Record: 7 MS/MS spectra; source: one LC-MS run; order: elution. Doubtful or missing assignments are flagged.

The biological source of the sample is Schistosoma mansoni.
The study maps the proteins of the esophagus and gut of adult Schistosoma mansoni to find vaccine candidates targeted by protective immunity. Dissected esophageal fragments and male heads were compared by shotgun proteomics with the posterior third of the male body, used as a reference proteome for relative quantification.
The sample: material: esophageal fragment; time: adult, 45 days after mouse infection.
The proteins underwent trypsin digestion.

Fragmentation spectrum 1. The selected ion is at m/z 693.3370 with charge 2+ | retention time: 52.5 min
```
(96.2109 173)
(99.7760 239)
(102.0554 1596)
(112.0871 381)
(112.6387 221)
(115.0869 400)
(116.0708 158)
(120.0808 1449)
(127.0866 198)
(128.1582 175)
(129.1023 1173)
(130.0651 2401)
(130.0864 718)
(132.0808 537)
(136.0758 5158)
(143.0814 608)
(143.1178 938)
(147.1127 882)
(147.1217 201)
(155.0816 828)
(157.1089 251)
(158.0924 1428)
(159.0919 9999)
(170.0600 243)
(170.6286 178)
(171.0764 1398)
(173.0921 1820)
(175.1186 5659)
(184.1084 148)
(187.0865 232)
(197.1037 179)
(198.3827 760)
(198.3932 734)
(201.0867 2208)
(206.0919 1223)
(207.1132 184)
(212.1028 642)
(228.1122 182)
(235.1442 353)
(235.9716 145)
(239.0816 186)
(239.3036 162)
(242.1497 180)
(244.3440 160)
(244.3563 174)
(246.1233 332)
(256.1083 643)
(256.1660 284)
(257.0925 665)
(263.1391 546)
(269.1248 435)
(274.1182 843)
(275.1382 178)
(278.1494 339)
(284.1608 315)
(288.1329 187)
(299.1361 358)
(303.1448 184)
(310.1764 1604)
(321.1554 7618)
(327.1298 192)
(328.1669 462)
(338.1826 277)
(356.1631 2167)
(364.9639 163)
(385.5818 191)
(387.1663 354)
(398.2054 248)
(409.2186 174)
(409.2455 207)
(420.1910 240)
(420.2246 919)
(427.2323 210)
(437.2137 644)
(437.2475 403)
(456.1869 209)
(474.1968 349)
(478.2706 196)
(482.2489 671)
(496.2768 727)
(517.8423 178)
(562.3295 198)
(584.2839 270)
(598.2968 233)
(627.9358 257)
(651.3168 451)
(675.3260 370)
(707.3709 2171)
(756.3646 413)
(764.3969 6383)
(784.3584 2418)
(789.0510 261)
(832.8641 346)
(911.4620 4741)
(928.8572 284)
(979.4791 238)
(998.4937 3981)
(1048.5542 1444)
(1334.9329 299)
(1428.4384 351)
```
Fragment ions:
Imm-W	159.0919
y7	764.3969
Imm-Y	136.0758
y8	911.4620
y9	998.4937
b2	201.0867
y6	707.3709
a2	173.0921
y2	310.1764
Imm-E	102.0554
Imm-F	120.0808
y1-H2O	129.1023
y1	147.1127
int WS	274.1182
int GP	155.0816
y4	496.2768
y1-NH3	130.0864
int WS-H2O	256.1083
int PN	212.1028
int VY	263.1391
int GPN	269.1248
int PNS	299.1361
b3	387.1663
int VY-CO	235.1442
b4	474.1968
int WS-CO	246.1233
int PNSV	398.2054
b4-H2O	456.1869
y3	409.2455
int GP-CO	127.0866
y4-H2O	478.2706
int PN-CO	184.1084
Proposed peptide: AEWSFGPNSVYK at M+1 - 90%

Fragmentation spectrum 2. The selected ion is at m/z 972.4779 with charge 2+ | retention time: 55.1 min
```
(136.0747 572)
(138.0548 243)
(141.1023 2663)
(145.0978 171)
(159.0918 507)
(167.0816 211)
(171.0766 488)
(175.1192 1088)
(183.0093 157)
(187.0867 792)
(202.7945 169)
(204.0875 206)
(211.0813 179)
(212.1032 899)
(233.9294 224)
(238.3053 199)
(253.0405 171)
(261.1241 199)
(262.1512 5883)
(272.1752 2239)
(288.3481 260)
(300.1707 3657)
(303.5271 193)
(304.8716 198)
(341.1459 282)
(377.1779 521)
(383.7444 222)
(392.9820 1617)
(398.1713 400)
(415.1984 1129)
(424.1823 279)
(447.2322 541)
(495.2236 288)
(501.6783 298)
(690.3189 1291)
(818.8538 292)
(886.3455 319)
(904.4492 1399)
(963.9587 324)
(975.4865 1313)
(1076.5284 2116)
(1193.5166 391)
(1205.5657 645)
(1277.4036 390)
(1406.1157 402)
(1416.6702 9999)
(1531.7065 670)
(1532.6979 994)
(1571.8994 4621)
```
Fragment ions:
y13	1416.6702
y2	262.1512
b2	300.1707
a2	272.1752
y10	1076.5284
y8	904.4492
y9	975.4865
y6	690.3189
int WLD	415.1984
y1	175.1192
y14 M+1	1532.6979
int PN	212.1032
y14	1531.7065
y11	1205.5657
y3	377.1779
Imm-W	159.0918
precursor-NH3(2+)	963.9587
int PNE	341.1459
Proposed peptide: IWLDPNETATIQNAN[Deamidated]SR - 90%; alternatively IWLDPNETATIQN[Deamidated]ANSR - 5%
Localization is not certain.

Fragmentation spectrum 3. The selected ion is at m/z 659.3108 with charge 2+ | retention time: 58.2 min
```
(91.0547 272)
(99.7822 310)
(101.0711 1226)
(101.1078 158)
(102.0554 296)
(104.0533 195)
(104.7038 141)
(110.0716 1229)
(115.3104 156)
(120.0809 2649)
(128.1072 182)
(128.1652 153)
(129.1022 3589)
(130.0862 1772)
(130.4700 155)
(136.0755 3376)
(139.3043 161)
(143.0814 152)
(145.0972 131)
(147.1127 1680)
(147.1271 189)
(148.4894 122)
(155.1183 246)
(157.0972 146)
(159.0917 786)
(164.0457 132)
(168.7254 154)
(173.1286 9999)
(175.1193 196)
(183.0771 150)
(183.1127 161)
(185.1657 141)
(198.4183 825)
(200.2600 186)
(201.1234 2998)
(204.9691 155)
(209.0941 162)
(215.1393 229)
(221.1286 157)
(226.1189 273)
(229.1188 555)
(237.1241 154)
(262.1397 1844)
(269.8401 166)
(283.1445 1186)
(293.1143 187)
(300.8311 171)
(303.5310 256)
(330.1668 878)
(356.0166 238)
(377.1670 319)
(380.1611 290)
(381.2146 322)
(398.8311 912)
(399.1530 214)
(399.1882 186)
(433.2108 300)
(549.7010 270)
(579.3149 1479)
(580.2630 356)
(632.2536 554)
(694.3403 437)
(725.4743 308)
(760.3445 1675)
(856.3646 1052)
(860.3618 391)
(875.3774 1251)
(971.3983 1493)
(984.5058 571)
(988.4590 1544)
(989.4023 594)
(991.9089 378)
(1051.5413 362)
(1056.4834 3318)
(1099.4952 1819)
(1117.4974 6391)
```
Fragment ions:
a2	173.1286
y9	1117.4974
y1-H2O	129.1022
b9	1056.4834
b2	201.1234
Imm-F	120.0809
y2	262.1397
y9-H2O	1099.4952
y1-NH3	130.0862
y1	147.1127
y6	760.3445
y8	988.4590
y7	875.3774
b3	330.1668
int VE	229.1188
Imm-E	102.0554
y3	399.1530
b2-H2O	183.1127
Imm-K	101.1078
Proposed peptide: TVELDTFLDDK, carrying a sodium ion in place of a proton (+21.982 Da) at an undetermined site - 90%

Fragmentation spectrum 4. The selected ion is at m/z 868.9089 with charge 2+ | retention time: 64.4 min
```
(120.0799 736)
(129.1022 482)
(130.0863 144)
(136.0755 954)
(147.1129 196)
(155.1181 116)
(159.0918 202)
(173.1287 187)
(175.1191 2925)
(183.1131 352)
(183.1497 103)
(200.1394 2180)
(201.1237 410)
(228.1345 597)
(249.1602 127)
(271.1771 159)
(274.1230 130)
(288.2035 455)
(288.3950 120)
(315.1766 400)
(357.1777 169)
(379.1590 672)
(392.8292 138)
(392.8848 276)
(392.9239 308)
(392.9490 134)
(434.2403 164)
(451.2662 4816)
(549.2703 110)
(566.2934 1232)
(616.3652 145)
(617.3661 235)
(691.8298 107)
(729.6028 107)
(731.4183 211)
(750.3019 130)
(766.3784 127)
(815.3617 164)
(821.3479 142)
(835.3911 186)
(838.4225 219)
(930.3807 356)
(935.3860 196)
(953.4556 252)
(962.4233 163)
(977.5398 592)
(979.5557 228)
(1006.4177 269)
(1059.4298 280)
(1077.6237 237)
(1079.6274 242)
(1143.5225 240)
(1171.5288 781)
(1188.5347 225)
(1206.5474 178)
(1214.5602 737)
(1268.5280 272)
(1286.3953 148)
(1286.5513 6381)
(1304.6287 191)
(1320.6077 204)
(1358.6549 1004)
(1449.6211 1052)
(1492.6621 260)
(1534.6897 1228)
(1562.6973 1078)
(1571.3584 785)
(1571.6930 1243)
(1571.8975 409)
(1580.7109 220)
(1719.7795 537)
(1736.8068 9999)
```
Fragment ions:
precursor	1736.8068
b12	1286.5513
y3	451.2662
y1	175.1191
a2	200.1394
y4	566.2934
b14	1562.6973
b13	1449.6211
y12	1358.6549
Imm-Y	136.0755
b11	1171.5288
Imm-F	120.0799
b3	379.1590
b2	228.1345
y2	288.2035
int SL	201.1237
int SL-H2O	183.1131
y13-NH3	1492.6621
a11	1143.5225
int SL-CO	173.1287
y7-H2O	835.3911
y3-NH3	434.2403
y2-NH3	271.1771
y6	766.3784
y4-NH3	549.2703
Proposed peptide: NIEGTSLFSAEDYLR and a sodium ion in place of a proton (+21.982 Da), position not fixed by the fragments - 90%

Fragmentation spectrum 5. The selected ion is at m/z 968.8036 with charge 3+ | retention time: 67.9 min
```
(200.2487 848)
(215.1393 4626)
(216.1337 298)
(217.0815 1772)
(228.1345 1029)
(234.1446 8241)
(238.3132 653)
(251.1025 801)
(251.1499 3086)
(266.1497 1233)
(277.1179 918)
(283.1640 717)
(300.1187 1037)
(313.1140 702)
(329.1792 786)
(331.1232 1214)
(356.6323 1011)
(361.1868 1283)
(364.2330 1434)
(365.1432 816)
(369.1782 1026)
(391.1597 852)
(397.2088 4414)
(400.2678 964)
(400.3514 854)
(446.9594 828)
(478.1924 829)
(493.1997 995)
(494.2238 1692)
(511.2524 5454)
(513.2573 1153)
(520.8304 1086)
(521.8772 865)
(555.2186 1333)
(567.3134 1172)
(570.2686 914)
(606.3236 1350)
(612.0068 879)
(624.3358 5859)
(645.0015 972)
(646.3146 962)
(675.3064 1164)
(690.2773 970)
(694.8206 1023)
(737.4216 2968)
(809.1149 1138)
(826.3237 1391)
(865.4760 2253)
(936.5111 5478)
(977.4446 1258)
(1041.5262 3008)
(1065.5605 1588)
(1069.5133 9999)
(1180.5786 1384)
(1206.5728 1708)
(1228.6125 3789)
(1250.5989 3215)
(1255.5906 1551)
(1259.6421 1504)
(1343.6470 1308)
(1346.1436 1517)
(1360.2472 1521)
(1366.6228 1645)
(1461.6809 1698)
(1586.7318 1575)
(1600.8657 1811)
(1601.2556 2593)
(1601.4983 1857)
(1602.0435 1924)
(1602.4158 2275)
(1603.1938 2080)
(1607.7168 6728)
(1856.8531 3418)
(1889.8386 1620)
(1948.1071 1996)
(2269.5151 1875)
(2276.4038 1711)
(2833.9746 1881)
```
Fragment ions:
b9	1069.5133
y2	234.1446
y5	624.3358
y8	936.5111
y4	511.2524
b2	215.1393
y3	397.2088
y10	1228.6125
int LH	251.1499
a9	1041.5262
y6	737.4216
y7	865.4760
int SE	217.0815
b10	1206.5728
y4-NH3	494.2238
y9	1065.5605
int LLH	364.2330
b7-NH3	826.3237
y19(2+)	1180.5786
y5-H2O	606.3236
y11	1343.6470
int SEN	331.1232
b6-NH3	675.3064
int IN	228.1345
int ENF	391.1597
int SENF	478.1924
int NYS	365.1432
int YS	251.1025
int SEN-H2O	313.1140
y2-H2O	216.1337
Proposed peptide: LTSENFELLHINQDYEAQILNYSK plus a sodium ion in place of a proton (+21.982 Da), site not determined - 90%

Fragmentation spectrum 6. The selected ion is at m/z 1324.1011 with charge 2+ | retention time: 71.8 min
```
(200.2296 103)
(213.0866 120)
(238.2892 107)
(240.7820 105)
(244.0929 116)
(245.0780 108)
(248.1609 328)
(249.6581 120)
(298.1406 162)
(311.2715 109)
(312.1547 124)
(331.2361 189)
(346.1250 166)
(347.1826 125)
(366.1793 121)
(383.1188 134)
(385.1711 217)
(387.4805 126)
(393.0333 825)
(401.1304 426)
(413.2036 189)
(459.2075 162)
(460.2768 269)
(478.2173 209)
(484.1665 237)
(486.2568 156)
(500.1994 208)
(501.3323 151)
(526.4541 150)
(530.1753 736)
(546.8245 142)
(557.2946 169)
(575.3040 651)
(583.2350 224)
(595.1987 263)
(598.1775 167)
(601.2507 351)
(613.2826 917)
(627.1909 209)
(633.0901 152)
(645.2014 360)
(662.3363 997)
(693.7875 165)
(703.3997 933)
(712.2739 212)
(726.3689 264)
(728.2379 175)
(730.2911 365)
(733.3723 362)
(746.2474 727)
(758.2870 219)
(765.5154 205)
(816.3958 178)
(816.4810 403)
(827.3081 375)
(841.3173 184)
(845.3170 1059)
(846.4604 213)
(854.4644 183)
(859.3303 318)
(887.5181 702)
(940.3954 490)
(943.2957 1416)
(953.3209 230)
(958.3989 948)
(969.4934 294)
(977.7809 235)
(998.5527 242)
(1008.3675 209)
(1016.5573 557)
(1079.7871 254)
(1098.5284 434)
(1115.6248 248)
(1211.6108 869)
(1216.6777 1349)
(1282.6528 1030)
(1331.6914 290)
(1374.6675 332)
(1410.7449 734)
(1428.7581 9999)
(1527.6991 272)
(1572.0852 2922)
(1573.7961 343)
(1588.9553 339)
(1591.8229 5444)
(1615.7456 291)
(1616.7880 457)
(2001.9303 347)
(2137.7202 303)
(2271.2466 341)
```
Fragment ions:
y6	662.3363
y14	1616.7880
y7	733.3723
y2	248.1609
y8	846.4604
y4	478.2173
b3	244.0929
Proposed peptide: GGESVSQAEWFTETQ[Deamidated]YLAAIDDTK - 45%; alternatively GGESVSQ[Deamidated]AEWFTETQYLAAIDDTK - 10%; alternatively another sequence or form - 45%

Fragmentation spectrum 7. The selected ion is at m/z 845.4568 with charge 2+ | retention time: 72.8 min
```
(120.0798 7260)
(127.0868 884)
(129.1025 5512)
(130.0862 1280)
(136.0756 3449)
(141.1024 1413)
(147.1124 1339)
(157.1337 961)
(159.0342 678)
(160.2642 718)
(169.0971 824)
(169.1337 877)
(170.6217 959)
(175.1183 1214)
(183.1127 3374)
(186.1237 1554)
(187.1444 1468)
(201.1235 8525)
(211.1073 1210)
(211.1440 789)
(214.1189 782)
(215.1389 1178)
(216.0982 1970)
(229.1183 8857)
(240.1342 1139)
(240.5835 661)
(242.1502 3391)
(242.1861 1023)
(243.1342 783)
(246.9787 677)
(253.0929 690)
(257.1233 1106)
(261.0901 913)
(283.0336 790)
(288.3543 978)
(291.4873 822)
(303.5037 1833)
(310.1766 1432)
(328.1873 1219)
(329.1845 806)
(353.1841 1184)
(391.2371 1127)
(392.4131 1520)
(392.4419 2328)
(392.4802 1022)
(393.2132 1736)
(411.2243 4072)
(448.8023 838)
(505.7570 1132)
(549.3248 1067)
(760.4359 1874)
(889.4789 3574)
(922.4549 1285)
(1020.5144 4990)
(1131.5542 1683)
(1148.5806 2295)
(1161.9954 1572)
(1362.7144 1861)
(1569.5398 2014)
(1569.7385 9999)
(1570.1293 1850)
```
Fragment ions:
b2	229.1183
a2	201.1235
y1-H2O	129.1025
y8	1020.5144
b4-H2O	411.2243
y7	889.4789
y9	1148.5806
y6	760.4359
y11	1362.7144
y9-NH3	1131.5542
b3-H2O	310.1766
y1	147.1124
y1-NH3	130.0862
b3	328.1873
b2-H2O	211.1073
y3	391.2371
Proposed peptide: EVVTLQMELQQIMK - 90%